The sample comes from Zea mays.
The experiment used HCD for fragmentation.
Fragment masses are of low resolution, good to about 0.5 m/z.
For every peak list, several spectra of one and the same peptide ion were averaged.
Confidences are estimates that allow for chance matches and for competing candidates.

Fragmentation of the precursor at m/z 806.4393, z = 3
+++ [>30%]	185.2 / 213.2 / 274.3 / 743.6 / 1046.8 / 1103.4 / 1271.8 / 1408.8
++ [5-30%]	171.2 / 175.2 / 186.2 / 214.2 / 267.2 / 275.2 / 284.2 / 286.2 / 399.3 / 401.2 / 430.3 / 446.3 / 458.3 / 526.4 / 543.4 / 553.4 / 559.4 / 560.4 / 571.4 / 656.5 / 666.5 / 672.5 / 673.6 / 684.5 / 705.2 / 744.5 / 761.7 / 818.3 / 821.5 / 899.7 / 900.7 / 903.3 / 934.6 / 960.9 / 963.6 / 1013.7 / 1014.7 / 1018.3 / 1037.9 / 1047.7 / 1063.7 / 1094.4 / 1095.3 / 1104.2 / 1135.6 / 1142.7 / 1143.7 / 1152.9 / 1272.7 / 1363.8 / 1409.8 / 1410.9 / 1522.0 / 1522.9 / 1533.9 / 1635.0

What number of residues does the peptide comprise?
Residue count: 23.

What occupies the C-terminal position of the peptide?
R = arginine.

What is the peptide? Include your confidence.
{"LVIGDDGLLLHEENGVALLGDVR": 0.99}

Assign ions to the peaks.
y1 (175.2); a2 (185.2); b2 (213.2); y2 (274.3); y4 (446.3); y5 (559.4); y5 isotope (560.4); y6 (672.5); y6 isotope (673.6); y13++ (705.2); y7 (743.6); y7 isotope (744.5); y14++ (761.7); y15++ (818.3); y9 (899.7); y9 isotope (900.7); y17++ (903.3); y18++ (960.9); y10 (1013.7); y10 isotope (1014.7); y19++ (1018.3); y20++ (1046.8); b21-H2O++ (1063.7); y21-H2O++ (1094.4); y21++ (1103.4); y11 (1142.7); y11 isotope (1143.7); y22++ (1152.9); y12 (1271.8); y12 isotope (1272.7); y13 (1408.8); y13 isotope (1409.8); y14 (1522.0); y14 isotope (1522.9); y15 (1635.0)

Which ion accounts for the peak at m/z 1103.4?
m/z 1103.4 is identified as y21++, representing the last 21 residues (IGDDGLLLHEENGVALLGDVR), charge 2+.

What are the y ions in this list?
y1, y2, y4, y5, y6, y7, y9, y10, y11, y12, y13, y14, y15, y17, y18, y19, y20, y21 and y22.